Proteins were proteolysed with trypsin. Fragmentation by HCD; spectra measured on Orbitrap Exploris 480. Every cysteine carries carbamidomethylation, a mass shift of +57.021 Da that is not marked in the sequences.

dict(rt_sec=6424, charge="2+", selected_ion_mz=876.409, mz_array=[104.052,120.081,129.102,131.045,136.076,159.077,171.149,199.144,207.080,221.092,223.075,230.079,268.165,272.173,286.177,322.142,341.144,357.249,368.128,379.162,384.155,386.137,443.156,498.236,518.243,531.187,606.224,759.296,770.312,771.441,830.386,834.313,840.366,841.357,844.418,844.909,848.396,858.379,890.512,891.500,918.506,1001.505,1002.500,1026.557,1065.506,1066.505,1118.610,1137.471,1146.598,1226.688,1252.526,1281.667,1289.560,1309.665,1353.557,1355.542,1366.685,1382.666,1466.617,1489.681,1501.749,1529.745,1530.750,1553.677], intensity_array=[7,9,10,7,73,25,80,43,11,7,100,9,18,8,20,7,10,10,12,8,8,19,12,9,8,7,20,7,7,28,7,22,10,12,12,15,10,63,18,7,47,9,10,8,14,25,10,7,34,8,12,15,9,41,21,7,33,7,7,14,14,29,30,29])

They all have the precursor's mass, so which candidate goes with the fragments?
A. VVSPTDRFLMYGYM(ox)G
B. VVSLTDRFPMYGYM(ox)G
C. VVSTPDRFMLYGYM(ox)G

VVSLTDRFPMYGYM(ox)G, listed as B. For the b and y ions, the match counts are 12 for A, 17 for B and 12 for C.

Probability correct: 0.99
Ions assigned:
m/z 104.052: M immonium
m/z 120.081: F immonium
m/z 136.076: Y immonium
m/z 159.077: y2-CH4SO
m/z 171.149: a2
m/z 199.144: b2
m/z 221.092: internal YG
m/z 223.075: y2
m/z 268.165: b3-H2O
m/z 286.177: b3
m/z 322.142: y3-CH4SO
m/z 368.128: y3-H2O
m/z 379.162: y4-CH4SO
m/z 384.155: internal YGY
m/z 386.137: y3
m/z 443.156: y4
m/z 531.187: internal YGYM(ox)
m/z 606.224: y5
m/z 771.441: b7
m/z 830.386: b14-NH3²⁺
m/z 834.313: y7
m/z 890.512: a8
m/z 918.506: b8
m/z 1118.610: a10
m/z 1137.471: y9
m/z 1146.598: b10
m/z 1252.526: y10
m/z 1281.667: a11
m/z 1289.560: y11-CH4SO
m/z 1309.665: b11
m/z 1353.557: y11
m/z 1366.685: b12
m/z 1489.681: y13-CH4SO
m/z 1501.749: a13
m/z 1529.745: b13
m/z 1530.750: b13+i
m/z 1553.677: y13